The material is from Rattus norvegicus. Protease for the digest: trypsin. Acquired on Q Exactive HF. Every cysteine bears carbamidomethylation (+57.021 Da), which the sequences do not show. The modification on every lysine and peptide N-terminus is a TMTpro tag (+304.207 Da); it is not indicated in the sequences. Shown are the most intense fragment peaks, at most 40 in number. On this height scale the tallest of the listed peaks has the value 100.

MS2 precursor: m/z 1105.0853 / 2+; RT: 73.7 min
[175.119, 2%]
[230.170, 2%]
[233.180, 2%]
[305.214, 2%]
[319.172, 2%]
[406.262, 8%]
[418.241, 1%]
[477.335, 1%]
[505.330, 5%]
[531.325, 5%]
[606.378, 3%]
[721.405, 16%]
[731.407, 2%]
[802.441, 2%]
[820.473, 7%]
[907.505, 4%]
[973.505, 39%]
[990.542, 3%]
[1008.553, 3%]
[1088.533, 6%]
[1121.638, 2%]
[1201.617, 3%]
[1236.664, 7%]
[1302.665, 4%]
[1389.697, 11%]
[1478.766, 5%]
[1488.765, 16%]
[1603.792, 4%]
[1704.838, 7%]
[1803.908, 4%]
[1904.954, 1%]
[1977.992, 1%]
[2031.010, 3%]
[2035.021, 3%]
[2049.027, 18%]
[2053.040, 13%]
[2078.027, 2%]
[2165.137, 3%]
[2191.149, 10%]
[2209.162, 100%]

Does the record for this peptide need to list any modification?
None to report.

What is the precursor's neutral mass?
2208.156 Da [(m/z − 1.00728) × 2].

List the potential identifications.
1. TVTDVSTIDGNAAELVSGR 99%

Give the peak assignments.
175.119,y1
305.214,intact tag
319.172,y3
406.262,b1
418.241,y4
477.335,a2
505.330,b2
531.325,y5
606.378,b3
721.405,b4
731.407,y7
802.441,y8
820.473,b5
907.505,b6
973.505,y10
990.542,b7-H2O
1008.553,b7
1088.533,y11
1121.638,b8
1201.617,y12
1236.664,b9
1302.665,y13
1389.697,y14
1478.766,b12
1488.765,y15
1603.792,y16
1704.838,y17
1803.908,y18
2209.162,precursor

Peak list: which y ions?
y1, y3, y4, y5, y7, y8, y10, y11, y12, y13, y14, y15, y16, y17 and y18.

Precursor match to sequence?
The calculated m/z comes out at 1105.0852, for an error of +0.1 ppm.

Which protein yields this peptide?
Paralemmin A kinase anchor protein (Pakap, A0A8I6A5A3), residues 322 to 340 (not unique: other genes encoding it, 1).